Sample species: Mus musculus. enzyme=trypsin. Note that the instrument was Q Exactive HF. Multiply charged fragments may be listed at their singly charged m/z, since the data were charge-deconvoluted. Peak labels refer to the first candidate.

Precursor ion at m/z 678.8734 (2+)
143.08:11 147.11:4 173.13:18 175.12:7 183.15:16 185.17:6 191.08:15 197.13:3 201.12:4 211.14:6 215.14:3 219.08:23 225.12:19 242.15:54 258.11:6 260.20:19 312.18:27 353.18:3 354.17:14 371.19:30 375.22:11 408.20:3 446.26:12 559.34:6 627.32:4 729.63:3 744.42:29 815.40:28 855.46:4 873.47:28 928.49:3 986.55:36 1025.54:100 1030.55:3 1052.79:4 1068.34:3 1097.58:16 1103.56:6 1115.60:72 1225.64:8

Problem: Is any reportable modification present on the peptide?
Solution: Modifications to report: none.

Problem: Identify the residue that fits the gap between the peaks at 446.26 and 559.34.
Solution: That is a gap of 113.08, so it matches leucine or isoleucine (L/I) (residue mass 113.08).

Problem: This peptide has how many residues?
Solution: 12 residues.

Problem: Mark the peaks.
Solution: 147.11 y1; 225.12 b2-NH3; 242.15 b2; 258.11 QE internal; 260.20 y2; 353.18 b3-H2O; 354.17 b3-NH3; 371.19 b3; 375.22 y3; 446.26 y4; 559.34 y5; 744.42 y7; 855.46 y8-H2O; 873.47 y8; 986.55 y9; 1097.58 y10-H2O; 1115.60 y10; 1225.64 y11-H2O

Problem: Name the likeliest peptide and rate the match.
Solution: {"LQELEGQIADLK": "confident, 99%"}